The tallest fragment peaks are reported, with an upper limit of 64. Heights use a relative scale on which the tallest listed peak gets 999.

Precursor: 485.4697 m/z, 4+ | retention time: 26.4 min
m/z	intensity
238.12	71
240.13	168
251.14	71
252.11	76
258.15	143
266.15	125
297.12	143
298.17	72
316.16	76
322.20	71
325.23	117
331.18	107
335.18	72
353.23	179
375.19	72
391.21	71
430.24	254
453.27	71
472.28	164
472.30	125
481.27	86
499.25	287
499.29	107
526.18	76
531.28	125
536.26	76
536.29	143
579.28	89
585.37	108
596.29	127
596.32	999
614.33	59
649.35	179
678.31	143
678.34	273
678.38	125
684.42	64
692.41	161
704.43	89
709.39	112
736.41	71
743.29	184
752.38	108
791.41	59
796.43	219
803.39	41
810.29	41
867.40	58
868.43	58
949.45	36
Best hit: HNNC(cam)M(ox)AEC(cam)LTPTIYAK
Match probability: 0.90
Other candidates: none
PTMs: carbamidomethylation on C4, oxidation on M5 and carbamidomethylation on C8
Chemical formula: C80H127N23O27S3
Monoisotopic mass: 1937.8434 Da
Mass error: +3.2 ppm
Intensity explained: 6%
Bond coverage: 4 of 15
Taxon: Mus musculus
Measured neutral mass: 1937.850 Da
Residues whose order the peaks leave open: H1-N2, N3-C4, M5-T10, T12-K16
Fragment matches: 692.41 (y6), 526.18 (b4), 252.11 (b2), 298.17 (y5^2+)

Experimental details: The material is from Mus musculus. Conditions of this sample: run type: fraction series; material: cardiac mitochondria; extract: SDS-PAGE in-gel tryptic digest. Enzymatic digestion was performed using trypsin. MS used: TripleTOF 5600.